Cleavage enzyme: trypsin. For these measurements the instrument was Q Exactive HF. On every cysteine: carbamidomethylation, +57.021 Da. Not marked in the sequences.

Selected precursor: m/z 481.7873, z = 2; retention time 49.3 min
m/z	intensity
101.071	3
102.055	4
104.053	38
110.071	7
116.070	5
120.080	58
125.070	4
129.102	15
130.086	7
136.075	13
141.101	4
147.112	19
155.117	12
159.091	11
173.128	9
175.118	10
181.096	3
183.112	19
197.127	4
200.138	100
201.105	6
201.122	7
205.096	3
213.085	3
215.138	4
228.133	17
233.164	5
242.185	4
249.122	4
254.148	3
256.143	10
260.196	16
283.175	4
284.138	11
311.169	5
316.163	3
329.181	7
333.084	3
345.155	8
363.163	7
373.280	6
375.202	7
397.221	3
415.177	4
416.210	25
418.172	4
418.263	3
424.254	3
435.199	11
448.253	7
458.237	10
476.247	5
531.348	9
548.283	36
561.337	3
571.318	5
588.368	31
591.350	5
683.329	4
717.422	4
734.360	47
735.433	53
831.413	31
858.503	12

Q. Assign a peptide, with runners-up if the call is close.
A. NLFGGTILK
Conf.: 0.99

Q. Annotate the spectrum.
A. 147.112 is y1 +K; 260.196 is y2 +L; 373.280 is y3 +I; 531.348 is y5 +GT; 588.368 is y6 +G; 735.433 is y7 +F; 228.133 is b2 +NL; 375.202 is b3 +F; 129.102 is y1-H2O; 130.086 is y1-NH3; 242.185 is y2-H2O; 717.422 is y7-H2O; 200.138 is a2; 197.127 is internal TI-H2O; 205.096 is internal FG; 215.138 is internal TI; 329.181 is internal GGTI; 363.163 is internal FGGT; 120.080 is imm(F)

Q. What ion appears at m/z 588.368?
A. Ion y6 is the peak at m/z 588.368: the last 6 residues (GGTILK), charge 1+.